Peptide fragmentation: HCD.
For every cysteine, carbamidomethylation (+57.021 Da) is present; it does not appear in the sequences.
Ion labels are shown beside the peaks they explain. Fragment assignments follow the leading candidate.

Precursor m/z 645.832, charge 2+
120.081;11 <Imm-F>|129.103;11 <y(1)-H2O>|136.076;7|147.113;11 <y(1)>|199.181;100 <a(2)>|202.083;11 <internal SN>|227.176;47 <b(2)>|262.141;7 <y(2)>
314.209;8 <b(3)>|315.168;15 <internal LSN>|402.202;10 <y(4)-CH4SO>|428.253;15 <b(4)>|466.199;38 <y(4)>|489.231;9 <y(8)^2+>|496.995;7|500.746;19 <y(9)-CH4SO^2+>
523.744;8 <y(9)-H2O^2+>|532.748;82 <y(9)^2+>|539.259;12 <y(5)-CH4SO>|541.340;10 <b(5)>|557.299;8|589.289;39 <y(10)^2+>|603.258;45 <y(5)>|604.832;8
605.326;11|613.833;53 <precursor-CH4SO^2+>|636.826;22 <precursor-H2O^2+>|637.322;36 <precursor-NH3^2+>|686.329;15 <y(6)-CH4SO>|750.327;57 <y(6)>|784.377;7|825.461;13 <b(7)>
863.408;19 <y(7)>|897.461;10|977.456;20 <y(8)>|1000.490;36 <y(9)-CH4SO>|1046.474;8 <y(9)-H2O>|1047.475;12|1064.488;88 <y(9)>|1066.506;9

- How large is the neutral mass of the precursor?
  1289.649 Da, from (m/z − 1.00728) × 2.

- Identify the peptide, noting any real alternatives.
    LLSNLFHGM[Oxidation]DK (confident)

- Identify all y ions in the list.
  y1, y2, y4, y5, y6, y7, y8, y9 and y10.

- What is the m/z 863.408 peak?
  The peak at m/z 863.408 is assigned to y(7), which represents the last 7 residues (LFHGMDK), charge 1+.

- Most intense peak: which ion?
  Ion: a(2). m/z: 199.181. Corresponds to the first 2 residues (LL), charge 1+, minus CO.